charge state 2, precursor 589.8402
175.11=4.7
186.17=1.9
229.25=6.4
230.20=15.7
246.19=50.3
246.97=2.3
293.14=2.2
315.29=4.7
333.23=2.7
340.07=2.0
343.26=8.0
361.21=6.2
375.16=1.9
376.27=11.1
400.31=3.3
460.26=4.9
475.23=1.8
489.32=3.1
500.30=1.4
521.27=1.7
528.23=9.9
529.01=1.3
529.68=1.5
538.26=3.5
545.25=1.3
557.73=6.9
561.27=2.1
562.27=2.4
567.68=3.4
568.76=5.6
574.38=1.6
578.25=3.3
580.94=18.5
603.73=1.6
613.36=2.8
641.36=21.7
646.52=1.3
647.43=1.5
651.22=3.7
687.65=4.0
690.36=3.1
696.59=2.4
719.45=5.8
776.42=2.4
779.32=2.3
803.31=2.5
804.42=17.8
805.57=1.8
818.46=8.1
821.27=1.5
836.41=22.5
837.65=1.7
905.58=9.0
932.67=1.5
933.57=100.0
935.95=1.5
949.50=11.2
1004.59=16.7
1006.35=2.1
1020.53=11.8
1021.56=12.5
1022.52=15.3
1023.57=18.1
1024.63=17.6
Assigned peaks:
- 175.11: y1
- 246.19: y2
- 375.16: y3
- 538.26: y4
- 651.22: y5
- 779.32: y6
- 836.41: y7
- 343.26: b1
- 400.31: b2
- 528.23: b3
- 641.36: b4
- 804.42: b5
- 933.57: b6
- 1004.59: b7
- 818.46: y7-H2O
- 315.29: a1
- 580.94: precursor-H2O^2
- 805.57: b5+i
Best candidate: (tmt)-LGQLYEAR
Confidence: 99%
Mods: a TMT 6/10/11-plex tag on the N-terminus | Molecular formula: C50[13C]4H88N13[15N]O15 | Calculated monoisotopic mass: 1177.6658 Da | Backbone bonds with an ion: 7 of 7 | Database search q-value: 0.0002 | Source protein: Stress-induced-phosphoprotein 1 (PAPYR_2912, A0ABQ8UND4) | Position in protein: 92-99 | Protein's organism: Paratrimastix pyriformis | Observed mass: 1177.666 Da | Stretches of unproven order: none

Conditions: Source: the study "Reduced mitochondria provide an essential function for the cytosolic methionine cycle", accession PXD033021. Organism of origin: Paratrimastix pyriformis. Conditions of this sample: material: cells; tmt channels: differential centrifugation subcellular fractions (LOPIT). Digestion: trypsin. Setup: Orbitrap Fusion, CID. Expect fragment mass errors of up to 0.5 m/z.